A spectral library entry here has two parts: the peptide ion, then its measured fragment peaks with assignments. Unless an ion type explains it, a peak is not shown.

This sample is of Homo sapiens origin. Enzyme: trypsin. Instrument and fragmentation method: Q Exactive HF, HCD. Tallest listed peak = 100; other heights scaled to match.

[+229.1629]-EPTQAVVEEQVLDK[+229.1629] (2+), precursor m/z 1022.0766
230.170 100 intact tag
299.171 4 internal QAV
309.155 7 internal PTQ-H2O
327.166 8 internal PTQ
331.217 39 a1
341.218 5 internal QVL
359.212 53 b1
376.275 62 y1
398.203 14 internal PTQA
456.265 6 b2
491.302 15 y2
497.272 7 internal PTQAV
529.319 5 a3
557.313 6 b3
596.340 4 internal PTQAVV
604.387 18 y3
657.377 7 a4
685.372 21 b4
703.455 9 y4
728.413 6 a5
756.408 25 b5
814.489 4 y5-NH3
827.483 3 a6
831.513 4 y5
855.476 20 b6
954.545 6 b7
960.558 9 y6
1083.584 4 b8
1089.599 7 y7
1188.667 6 y8
1189.672 7 y8 M+1
1212.633 3 b9
1340.692 5 b10
Reliability: 0.99

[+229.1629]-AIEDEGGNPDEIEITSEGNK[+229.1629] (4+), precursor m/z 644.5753
229.093 5 internal GGN
230.170 100 intact tag
273.212 13 a1
301.207 30 b1
324.119 7 internal PDE-H2O
342.129 60 internal PDE
358.160 9 internal IED
376.275 68 y1
386.296 7 a2
414.291 31 b2
455.213 11 internal PDEI
473.292 8 y2-NH3
490.318 29 y2
515.339 7 a3
530.313 7 y3-NH3
543.334 30 b3
547.340 73 y3
584.256 16 internal PDEIE
640.350 7 b4-H2O
658.360 76 b4
676.381 17 y4
759.408 6 a5
763.414 24 y5
787.403 24 b5
844.425 14 b6
864.462 15 y6
901.446 27 b7
977.546 5 y7
987.493 7 a8
998.462 11 b8-NH3
1015.489 35 b8
Reliability: 0.99

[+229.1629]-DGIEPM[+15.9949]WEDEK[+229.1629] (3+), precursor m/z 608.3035
159.092 63 immonium W
217.101 2 internal PM[+15.9949]-CO
230.170 33 intact tag
244.158 5 y2-H2O^2
245.095 19 internal PM[+15.9949]
298.119 1 internal WE-H2O
316.129 2 internal WE
345.197 10 b1
359.249 1 y1-NH3
374.224 4 a2
376.276 33 y1
402.219 31 b2
431.175 1 internal PM[+15.9949]W
487.308 48 a3
505.318 35 y2
515.303 51 b3
602.336 2 y3-H2O
616.350 24 a4
620.345 39 y3
626.335 7 b4-H2O
644.345 100 b4
731.377 10 y4-H2O
741.398 14 b5
749.388 20 y4
824.435 12 b6-CH4SO
870.421 1 b6-H2O
888.433 9 b6
935.467 14 y5
1018.506 2 y6-CH4SO
Reliability: 0.99

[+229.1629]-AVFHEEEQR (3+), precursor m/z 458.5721
110.072 100 immonium H
112.087 5 immonium R-NH3
120.081 23 immonium F
157.108 2 y1-H2O
158.092 12 y1-NH3
175.119 29 y1
230.170 19 intact tag
231.097 2 internal EE-CO
239.114 2 internal HE-CO
240.098 3 internal EQ-H2O
241.082 6 internal EE-H2O
249.098 2 internal HE-H2O
257.139 1 internal FH-CO
258.108 2 internal EQ
259.092 2 internal EE
267.109 3 internal HE
273.212 12 a1
285.134 2 internal FH
285.167 1 y2-H2O
286.151 6 y2-NH3
301.207 36 b1
303.177 19 y2
342.705 3 b4^2
372.280 14 a2
400.275 54 b2
407.226 3 b5^2
414.187 2 y6^2
414.209 2 y3-H2O
432.220 5 y3
471.748 2 b6^2
519.349 12 a3
543.252 3 y4-H2O
547.344 40 b3
561.263 12 y4
672.294 6 y5-H2O
684.402 2 b4
690.305 18 y5
827.364 4 y6
974.432 1 y7
Reliability: 0.99

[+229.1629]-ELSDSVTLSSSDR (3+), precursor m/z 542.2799
112.087 5 immonium R-NH3
157.061 7 internal SS-H2O
157.108 3 y1-H2O
158.092 16 y1-NH3
173.128 3 internal LS-CO
175.071 6 internal SS
175.119 59 y1
183.113 8 internal LS-H2O
185.056 4 internal SD-H2O
187.144 32 internal TL-CO
197.129 4 internal TL-H2O
201.123 7 internal LS
203.066 5 internal SD
215.139 6 internal TL
230.170 54 intact tag
273.119 9 y2-NH3
290.146 4 y2
331.218 9 a1
359.212 29 b1
360.151 8 y3-NH3
377.130 3 internal SSSD
377.178 8 y3
444.302 6 a2
447.183 5 y4-NH3
464.210 21 y4
472.297 23 b2
531.334 3 a3
533.232 5 y5-H2O
534.215 5 y5-NH3
551.242 62 y5
559.329 16 b3
646.316 4 y6-H2O
656.345 6 b4-H2O
664.325 22 y6
674.356 100 b4
733.393 12 a5
743.377 34 b5-H2O
761.388 57 b5
765.373 29 y7
832.461 6 a6
860.456 9 b6
943.493 12 b7-H2O
Reliability: 0.99

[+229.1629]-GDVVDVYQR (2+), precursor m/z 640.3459
112.087 9 immonium R-NH3
136.076 47 immonium Y
157.108 4 y1-H2O
158.092 16 y1-NH3
175.119 52 y1
187.108 6 internal DV-CO
215.103 5 internal DV
230.170 36 intact tag
259.197 3 a1
286.151 11 y2-NH3
287.191 4 b1
292.129 8 internal YQ
303.177 4 y2
314.171 5 internal DVV
402.219 35 b2
449.214 6 y3-NH3
466.241 4 y3
473.292 5 a3
501.287 28 b3
548.283 3 y4-NH3
565.309 53 y4
572.361 3 a4
600.356 12 b4
663.310 2 y5-NH3
680.337 5 y5
715.382 100 b5
779.405 4 y6
786.457 3 a6
814.451 18 b6
878.473 17 y7
977.515 4 b7
993.501 2 y8
Reliability: 0.99